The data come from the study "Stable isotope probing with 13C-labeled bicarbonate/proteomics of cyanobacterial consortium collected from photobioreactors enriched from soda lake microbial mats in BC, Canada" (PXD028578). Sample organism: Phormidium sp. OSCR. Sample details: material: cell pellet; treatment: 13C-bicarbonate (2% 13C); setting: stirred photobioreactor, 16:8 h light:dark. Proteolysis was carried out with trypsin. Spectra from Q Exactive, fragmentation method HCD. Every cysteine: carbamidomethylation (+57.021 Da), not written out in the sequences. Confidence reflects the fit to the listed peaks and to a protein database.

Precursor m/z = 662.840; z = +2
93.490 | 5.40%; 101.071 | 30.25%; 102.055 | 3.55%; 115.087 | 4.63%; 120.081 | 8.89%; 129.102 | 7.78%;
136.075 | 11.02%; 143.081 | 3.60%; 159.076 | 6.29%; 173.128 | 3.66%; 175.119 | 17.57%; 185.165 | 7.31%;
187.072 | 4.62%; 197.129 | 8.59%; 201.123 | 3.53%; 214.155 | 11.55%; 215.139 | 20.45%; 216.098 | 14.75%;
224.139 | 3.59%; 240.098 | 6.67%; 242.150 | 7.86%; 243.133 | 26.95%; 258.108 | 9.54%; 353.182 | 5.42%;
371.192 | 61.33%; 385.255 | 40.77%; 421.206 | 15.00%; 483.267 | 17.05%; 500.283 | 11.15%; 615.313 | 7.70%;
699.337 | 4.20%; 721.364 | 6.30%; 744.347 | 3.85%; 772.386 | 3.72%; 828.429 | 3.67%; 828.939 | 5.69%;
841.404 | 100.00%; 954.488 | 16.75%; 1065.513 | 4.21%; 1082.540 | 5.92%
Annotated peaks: 175.119 is y1; 385.255 is y3; 500.283 is y4; 615.313 is y5; 744.347 is y6; 841.404 is y7; 421.206 is y7 2+; 954.488 is y8; 1082.540 is y9; 243.133 is b2; 371.192 is b3; 1065.513 is y9-NH3; 353.182 is b3-H2O; 215.139 is a2; 214.155 is QL-CO internal; 240.098 is EQ-H2O internal; 242.150 is QL internal; 258.108 is EQ internal; 101.071 is Imm-Q; 102.055 is Imm-E
Possible peptides:
1. IEQLPEDDPLR [0.99]
Modified residues: none
Molecular formula: C57H93N15O21
Calculated monoisotopic mass: 1323.6670 Da
Intensity explained: 75%
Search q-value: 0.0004
Neutral mass: 1323.665 Da
Stretches of unproven order: I1-E2, P9-L10